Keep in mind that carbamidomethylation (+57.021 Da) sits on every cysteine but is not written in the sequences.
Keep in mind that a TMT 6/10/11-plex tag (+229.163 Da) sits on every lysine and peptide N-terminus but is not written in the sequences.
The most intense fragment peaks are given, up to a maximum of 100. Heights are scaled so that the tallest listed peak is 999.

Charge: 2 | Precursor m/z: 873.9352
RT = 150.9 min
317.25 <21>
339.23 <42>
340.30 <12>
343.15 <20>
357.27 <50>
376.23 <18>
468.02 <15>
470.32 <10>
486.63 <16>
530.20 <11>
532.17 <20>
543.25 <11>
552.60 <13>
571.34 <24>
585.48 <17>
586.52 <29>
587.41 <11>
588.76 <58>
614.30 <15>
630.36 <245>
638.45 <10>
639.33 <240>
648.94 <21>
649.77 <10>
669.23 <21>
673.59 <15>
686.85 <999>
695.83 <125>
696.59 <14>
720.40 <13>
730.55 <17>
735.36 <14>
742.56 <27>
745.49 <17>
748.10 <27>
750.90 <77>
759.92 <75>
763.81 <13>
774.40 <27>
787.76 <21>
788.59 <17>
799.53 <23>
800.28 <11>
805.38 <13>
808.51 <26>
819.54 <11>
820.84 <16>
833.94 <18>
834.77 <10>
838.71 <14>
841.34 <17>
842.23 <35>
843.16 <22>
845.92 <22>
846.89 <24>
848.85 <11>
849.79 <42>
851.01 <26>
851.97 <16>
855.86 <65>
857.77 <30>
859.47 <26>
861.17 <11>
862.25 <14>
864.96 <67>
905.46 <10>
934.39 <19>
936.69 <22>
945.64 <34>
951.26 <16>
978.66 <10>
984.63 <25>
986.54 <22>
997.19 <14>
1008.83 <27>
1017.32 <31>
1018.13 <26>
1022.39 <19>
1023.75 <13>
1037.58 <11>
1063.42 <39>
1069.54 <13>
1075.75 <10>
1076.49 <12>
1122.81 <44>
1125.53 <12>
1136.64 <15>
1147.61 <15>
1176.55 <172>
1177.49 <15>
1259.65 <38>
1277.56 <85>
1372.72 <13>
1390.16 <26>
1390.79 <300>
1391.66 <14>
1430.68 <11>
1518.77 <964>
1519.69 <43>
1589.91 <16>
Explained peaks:
357.27,y3 +QPL
571.34,y5 +TL
317.25,b1 +S
774.40,b5
1063.42,b7 +CE
1176.55,b8 +L
1277.56,b9 +T
1390.79,b10 +L
1518.77,b11 +Q
339.23,y3-H2O
1259.65,b9-H2O
586.52,a4
864.96,p-H2O^2+
1177.49,b8 M+1
1391.66,b10 M+1
1519.69,b11 M+1
Candidates, best first:
1) SPEACCELTLQPL, 99%
Modifications: only the fixed ones | Molecular formula: C71[13C]4H124N17[15N]O25S2 | Share of listed intensity explained: 37% | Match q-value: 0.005 | Source protein: Uroporphyrinogen decarboxylase (UROD, P06132) | Precursor neutral mass: 1745.856 Da | Cleavage: one end was not made by the enzyme | Order not fixed by the main ion series: P2-C5, C6-E7, P12-L13

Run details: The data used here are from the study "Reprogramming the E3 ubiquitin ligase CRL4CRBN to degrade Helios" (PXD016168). Organism(s): Homo sapiens. Sample details: run type: fraction series; strain: Jurkat; material: cells; health: T-cell acute lymphoblastic leukemia cell line; time: 4 hours; tmt channels: vehicle (DMSO) x3, ALV1 1 µM, ALV2 1 µM; fraction: 15. The sample was digested using trypsin. Spectra were recorded on Orbitrap Fusion Lumos using CID fragmentation. MS2 resolution: low (0.5 m/z tolerance).